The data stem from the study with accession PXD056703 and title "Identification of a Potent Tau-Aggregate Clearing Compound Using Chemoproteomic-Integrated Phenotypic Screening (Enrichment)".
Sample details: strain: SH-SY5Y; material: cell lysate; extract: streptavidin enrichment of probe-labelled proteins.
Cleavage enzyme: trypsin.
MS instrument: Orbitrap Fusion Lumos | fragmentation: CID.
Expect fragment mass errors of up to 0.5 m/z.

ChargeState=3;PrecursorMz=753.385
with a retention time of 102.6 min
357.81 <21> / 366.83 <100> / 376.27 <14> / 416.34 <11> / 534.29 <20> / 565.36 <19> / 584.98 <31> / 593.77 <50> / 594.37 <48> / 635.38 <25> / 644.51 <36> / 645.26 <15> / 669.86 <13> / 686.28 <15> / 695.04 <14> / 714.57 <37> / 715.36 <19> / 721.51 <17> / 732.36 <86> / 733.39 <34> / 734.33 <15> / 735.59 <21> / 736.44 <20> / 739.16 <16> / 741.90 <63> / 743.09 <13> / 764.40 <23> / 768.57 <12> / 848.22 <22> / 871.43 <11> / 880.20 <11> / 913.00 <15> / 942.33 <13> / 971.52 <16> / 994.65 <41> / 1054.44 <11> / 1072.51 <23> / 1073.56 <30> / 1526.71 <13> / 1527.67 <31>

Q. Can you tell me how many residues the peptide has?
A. Its length is 19 residues.

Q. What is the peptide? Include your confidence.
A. SFSLSSNFTTPEEVPTGTK(tmt) [0.99]

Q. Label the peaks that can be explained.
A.
* 376.27 = y1 +K(tmt)
* 534.29 = y3 +GT
* 635.38 = y4 +T
* 732.36 = y5 +P
* 366.83 = y5++
* 416.34 = y6++ +V
* 593.77 = y9++ +PEE
* 644.51 = y10++ +T
* 695.04 = y11++ +T
* 768.57 = y12++ +F
* 971.52 = b9
* 1072.51 = b10 +T
* 714.57 = b13++ +PEE
* 1526.71 = b14 +V
* 942.33 = b18++
* 1054.44 = b10-H2O
* 584.98 = y9-H2O++ or b11++
* 733.39 = y5 iso1

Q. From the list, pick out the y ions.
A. y1, y3, y4, y5, y6, y9, y10, y11 and y12.

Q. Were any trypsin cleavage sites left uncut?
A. None.